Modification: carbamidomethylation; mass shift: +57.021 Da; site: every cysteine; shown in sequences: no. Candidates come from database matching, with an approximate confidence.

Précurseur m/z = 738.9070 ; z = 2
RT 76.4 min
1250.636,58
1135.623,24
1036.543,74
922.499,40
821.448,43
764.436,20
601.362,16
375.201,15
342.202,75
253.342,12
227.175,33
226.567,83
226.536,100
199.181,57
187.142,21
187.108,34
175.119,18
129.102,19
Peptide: LLDVNTGYLLAER (high, 99%)
Mods: none; Matched intensity: 64%; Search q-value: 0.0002; Measured neutral mass: 1475.799 Da; Stretches of unproven order: A11-E12
Fragment ions: y1 175.119, a2 199.181, b2 227.175, b3 342.202, y3 375.201, y5 601.362, y6 764.436, y7 821.448, y8 922.499, y9 1036.543, y10 1135.623, y11 1250.636

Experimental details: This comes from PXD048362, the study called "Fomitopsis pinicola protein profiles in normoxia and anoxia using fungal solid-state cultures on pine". Sample source (organism): Fomitopsis pinicola. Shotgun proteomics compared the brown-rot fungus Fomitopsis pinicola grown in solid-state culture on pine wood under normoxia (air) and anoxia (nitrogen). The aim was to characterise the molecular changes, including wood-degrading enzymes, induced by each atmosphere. The proteins had been digested by trypsin. Instrument = Orbitrap Exploris 480.